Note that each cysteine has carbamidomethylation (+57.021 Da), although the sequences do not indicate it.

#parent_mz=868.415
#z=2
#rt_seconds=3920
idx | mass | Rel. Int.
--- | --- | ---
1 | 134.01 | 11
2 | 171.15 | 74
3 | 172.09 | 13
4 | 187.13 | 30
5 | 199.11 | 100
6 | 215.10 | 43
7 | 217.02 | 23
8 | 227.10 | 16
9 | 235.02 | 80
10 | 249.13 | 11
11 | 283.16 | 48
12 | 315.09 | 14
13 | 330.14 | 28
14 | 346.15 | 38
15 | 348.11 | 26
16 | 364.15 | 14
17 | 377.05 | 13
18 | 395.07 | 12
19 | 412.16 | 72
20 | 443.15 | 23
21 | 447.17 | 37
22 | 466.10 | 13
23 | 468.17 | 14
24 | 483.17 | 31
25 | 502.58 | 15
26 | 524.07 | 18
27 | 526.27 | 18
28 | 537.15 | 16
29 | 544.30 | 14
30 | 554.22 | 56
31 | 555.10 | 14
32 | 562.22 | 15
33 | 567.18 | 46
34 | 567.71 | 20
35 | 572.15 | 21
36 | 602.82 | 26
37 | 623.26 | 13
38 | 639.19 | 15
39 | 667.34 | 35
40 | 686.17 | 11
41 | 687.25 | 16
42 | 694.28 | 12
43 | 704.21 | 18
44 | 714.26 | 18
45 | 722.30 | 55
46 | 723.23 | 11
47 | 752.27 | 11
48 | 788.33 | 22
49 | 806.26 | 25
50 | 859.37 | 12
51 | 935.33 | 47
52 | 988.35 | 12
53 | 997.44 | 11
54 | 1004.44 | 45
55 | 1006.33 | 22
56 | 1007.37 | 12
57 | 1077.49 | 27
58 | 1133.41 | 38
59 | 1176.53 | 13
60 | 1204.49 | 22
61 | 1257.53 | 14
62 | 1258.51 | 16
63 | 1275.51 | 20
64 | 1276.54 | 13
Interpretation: VVFTDCPGQEAALLTD (prob. 99%)
Elemental formula: C75H118N18O27S | Intensity explained: 47% | Bond coverage: 12 of 15 | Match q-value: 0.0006 | Specificity: one end was not made by the enzyme | Order not shown by the fragments: P7-Q9
Annotation: b2 199.11; y2 235.02; a2 171.15; b6 722.30; b9 1004.44; b10 1133.41; b3 346.15; b4 447.17; y3-H2O 330.14; y3 348.11; y2-H2O 217.02; y4-H2O 443.15; b11 1204.49; b12 1275.51; b6-H2O 704.21; b12-NH3 1258.51; b5 562.22; b5-H2O 544.30; b12-H2O 1257.53; b12 isotope 1276.54; a11 1176.53; precursor-H2O^2+ 859.37; a6 694.28; y1 134.01; y10-NH3 997.44; b6 isotope 723.23

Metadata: Proteins were digested with trypsin. Spectra were acquired by HCD fragmentation. The fragment scans are low resolution (about ±0.5 m/z).